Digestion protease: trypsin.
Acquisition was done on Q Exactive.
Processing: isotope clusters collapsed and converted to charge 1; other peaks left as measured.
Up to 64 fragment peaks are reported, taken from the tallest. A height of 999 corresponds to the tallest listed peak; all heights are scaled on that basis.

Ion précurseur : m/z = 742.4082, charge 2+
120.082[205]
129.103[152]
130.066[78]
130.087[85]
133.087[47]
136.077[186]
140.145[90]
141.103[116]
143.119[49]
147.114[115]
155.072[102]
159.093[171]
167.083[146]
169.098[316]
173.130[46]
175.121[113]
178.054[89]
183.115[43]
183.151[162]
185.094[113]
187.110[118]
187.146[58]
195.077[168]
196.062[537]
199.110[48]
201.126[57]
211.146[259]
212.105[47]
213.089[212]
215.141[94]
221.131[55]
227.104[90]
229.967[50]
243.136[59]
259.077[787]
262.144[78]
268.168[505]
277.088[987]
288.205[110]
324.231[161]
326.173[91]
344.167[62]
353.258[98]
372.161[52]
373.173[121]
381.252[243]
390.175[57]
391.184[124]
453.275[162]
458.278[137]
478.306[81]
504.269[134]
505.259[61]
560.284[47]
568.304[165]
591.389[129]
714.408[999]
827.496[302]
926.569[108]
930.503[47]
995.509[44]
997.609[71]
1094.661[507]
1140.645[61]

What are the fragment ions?
y1 (147.114) | y2 (262.144) | y3 (391.184) | y4 (504.269) | y6 (714.408) | y7 (827.496) | y8 (926.569) | y9 (997.609) | y10 (1094.661) | b2 (277.088) | b3 (390.175) | y1-H2O (129.103) | y1-NH3 (130.087) | y3-H2O (373.173) | b2-CH4SO (213.089) | b2-H2O (259.077) | b3-CH4SO (326.173) | b3-H2O (372.161) | internal-PA-CO (141.103) | internal-PA (169.098) | internal-IP-CO (183.151) | internal-IP (211.146) | internal-IE-CO (215.141) | internal-IE (243.136) | internal-PAV (268.168) | internal-LPL (324.231) | internal-IPAV (381.252) | internal-PLIE (453.275) | internal-PAVLP (478.306) | internal-PLIED (568.304) | internal-PAVLPL (591.389)

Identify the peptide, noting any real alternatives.
* EM[+15.9949]IPAVLPLIEDK (very high)